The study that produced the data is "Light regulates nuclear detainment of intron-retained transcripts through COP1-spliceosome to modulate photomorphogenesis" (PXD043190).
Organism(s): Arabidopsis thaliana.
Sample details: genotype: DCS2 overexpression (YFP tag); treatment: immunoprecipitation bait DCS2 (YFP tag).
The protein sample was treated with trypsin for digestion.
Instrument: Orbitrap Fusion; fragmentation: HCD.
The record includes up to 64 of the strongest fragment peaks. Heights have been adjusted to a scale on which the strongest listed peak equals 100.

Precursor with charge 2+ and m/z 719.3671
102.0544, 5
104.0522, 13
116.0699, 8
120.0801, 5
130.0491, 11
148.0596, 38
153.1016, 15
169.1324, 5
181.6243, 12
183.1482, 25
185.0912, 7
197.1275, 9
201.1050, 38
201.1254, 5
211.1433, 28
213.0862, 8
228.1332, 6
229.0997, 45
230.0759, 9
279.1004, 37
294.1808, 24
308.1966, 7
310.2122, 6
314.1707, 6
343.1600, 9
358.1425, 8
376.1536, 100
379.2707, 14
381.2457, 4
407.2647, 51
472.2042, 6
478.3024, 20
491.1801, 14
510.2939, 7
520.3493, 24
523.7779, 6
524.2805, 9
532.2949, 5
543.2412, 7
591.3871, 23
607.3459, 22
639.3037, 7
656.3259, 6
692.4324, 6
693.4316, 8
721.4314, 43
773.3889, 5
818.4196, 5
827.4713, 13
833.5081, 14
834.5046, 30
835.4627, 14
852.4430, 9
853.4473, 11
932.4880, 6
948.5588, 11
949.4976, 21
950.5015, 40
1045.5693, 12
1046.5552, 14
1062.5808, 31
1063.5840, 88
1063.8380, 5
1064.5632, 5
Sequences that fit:
  IPPVLAELNDPME	confident
Molecular formula: C64H104N14O21S | Precursor error: -1.7 ppm | Bonds covered: 10 of 12 | Observed mass: 1436.720 Da | Residues whose order the peaks leave open: I1-P2, E7-L8
Fragment annotation:
102.0544, 5 = E immonium
104.0522, 13 = M immonium
116.0699, 8 = none
120.0801, 5 = none
130.0491, 11 = y1-H2O
148.0596, 38 = y1
153.1016, 15 = none
169.1324, 5 = none
181.6243, 12 = none
183.1482, 25 = a2
185.0912, 7 = none
197.1275, 9 = none
201.1050, 38 = none
201.1254, 5 = none
211.1433, 28 = b2
213.0862, 8 = none
228.1332, 6 = none
229.0997, 45 = none
230.0759, 9 = none
279.1004, 37 = y2
294.1808, 24 = internal PPV
308.1966, 7 = b3
310.2122, 6 = internal PVL
314.1707, 6 = internal LAE
343.1600, 9 = internal LND
358.1425, 8 = y3-H2O
376.1536, 100 = y3
379.2707, 14 = a4
381.2457, 4 = none
407.2647, 51 = b4
472.2042, 6 = internal ELND
478.3024, 20 = internal PPVLA
491.1801, 14 = y4
510.2939, 7 = internal PVLAE
520.3493, 24 = b5
523.7779, 6 = none
524.2805, 9 = none
532.2949, 5 = none
543.2412, 7 = none
591.3871, 23 = b6
607.3459, 22 = internal PPVLAE
639.3037, 7 = none
656.3259, 6 = none
692.4324, 6 = none
693.4316, 8 = none
721.4314, 43 = none
773.3889, 5 = none
818.4196, 5 = none
827.4713, 13 = none
833.5081, 14 = b8
834.5046, 30 = none
835.4627, 14 = none
852.4430, 9 = none
853.4473, 11 = none
932.4880, 6 = none
948.5588, 11 = none
949.4976, 21 = none
950.5015, 40 = none
1045.5693, 12 = none
1046.5552, 14 = none
1062.5808, 31 = b10
1063.5840, 88 = none
1063.8380, 5 = none
1064.5632, 5 = none